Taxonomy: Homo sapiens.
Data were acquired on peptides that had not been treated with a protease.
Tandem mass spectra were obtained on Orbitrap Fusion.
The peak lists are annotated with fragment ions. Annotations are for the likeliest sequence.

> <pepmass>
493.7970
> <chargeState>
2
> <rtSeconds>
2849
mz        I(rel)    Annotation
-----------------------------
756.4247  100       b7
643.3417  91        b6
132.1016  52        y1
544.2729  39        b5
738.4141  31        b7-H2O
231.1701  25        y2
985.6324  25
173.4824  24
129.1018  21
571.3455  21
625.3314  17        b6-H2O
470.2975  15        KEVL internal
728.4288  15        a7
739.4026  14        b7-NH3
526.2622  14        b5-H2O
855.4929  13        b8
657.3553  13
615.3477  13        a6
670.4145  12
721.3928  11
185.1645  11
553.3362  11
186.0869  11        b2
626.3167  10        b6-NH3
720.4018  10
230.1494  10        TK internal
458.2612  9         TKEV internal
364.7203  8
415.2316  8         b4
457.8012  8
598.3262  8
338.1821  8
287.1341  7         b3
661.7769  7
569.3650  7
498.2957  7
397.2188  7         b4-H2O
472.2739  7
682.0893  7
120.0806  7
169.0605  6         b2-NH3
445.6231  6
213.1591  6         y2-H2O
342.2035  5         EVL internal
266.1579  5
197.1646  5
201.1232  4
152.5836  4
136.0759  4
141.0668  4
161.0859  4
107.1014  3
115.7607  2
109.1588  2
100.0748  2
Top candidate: GQTKEVLVI
How sure: 0.99
Modifications: none; Matched intensity: 65%; Cleavages seen: 7 of 8; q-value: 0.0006; Protein match: SWI/SNF-related matrix-associated actin-dependent regulator of chromatin subfamily A containing DEAD/H box 1 (SMARCAD1, Q9H4L7); Taxon: Homo sapiens; Stretches of unproven order: G1-Q2